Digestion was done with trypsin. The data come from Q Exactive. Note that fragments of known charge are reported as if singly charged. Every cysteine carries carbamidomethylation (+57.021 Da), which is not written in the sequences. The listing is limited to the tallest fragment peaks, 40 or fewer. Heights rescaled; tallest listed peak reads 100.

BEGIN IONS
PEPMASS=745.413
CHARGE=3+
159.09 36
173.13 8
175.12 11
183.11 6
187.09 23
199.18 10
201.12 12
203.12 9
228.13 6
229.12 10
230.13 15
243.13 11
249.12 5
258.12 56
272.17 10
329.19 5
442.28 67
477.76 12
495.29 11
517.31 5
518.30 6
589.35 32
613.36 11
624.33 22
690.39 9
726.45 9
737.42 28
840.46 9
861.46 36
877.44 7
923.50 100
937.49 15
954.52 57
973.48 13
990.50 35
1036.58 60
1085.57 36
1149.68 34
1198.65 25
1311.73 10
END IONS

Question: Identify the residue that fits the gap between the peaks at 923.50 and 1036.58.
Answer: Observed difference: 113.08. Matching residue: leucine or isoleucine (L/I). Residue mass: 113.08.

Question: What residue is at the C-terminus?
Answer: Lysine [K].

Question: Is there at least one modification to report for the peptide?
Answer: No, none to report.

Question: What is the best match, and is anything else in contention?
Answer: KELEILNNMLIWLEGYKK
Certainty: firm

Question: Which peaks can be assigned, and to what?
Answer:
imm W: 159.09
internal LN: 228.13
internal EL: 243.13
b(8)^2: 477.76
y(4): 495.29
b(5): 613.36
y(5): 624.33
b(6): 726.45
y(6): 737.42
b(14)-H2O^2: 861.46
y(7): 923.50
b(8)-NH3: 937.49
b(8): 954.52
y(8): 1036.58
b(9): 1085.57
y(9): 1149.68
b(10): 1198.65
b(11): 1311.73

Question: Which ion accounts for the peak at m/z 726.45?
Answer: Identity of m/z 726.45: b(6) - the first 6 residues (KELEIL), charge 1+.